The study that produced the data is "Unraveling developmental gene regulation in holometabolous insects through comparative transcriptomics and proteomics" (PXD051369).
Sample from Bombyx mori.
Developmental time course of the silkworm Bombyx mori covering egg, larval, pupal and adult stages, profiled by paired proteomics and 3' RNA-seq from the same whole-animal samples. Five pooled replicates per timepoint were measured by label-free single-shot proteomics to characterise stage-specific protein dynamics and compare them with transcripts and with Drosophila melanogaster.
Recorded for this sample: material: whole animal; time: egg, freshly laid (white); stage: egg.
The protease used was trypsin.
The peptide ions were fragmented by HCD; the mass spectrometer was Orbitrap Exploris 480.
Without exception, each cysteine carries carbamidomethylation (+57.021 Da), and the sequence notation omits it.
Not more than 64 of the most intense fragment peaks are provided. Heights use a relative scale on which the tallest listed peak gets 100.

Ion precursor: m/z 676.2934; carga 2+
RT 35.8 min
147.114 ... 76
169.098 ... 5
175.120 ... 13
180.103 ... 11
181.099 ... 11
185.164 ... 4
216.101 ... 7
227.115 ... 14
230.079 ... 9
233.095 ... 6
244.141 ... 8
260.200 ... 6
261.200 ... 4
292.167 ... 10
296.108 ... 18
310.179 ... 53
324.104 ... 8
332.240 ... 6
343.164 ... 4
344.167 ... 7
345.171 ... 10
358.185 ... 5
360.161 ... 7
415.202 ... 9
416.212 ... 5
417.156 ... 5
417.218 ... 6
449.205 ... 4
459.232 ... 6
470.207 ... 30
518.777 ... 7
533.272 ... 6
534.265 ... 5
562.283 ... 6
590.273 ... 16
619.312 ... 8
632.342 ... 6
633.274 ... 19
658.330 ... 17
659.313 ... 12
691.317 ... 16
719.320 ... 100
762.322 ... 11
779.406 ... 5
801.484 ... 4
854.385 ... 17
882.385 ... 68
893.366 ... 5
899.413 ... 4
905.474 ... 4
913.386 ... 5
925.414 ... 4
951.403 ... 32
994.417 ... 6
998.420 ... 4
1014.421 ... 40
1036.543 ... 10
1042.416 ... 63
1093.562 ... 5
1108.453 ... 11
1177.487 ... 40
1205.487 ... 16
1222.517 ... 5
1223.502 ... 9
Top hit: SRNTMEYCYK
Probability correct: 0.99
Modified residues: only the fixed ones
Elemental formula: C56H86N16O19S2
Mass error: +1.9 ppm
Matched intensity: 70%
Bonds covered: 8 of 9
Precursor neutral mass: 1350.572 Da
Order not shown by the fragments: S1-R2
Peak annotations:
147.114 y1
216.101 internal NT
227.115 b2-NH3
233.095 internal TM
244.141 b2
292.167 y2-H2O
296.108 internal YC-CO
310.179 y2
324.104 internal YC
358.185 b3
360.161 b6++
459.232 b4
470.207 y3
562.283 a5
590.273 b5
633.274 y4
719.320 b6
762.322 y5
854.385 a7
882.385 b7
893.366 y6
994.417 y7
1014.421 a8
1042.416 b8
1108.453 y8
1177.487 a9
1205.487 b9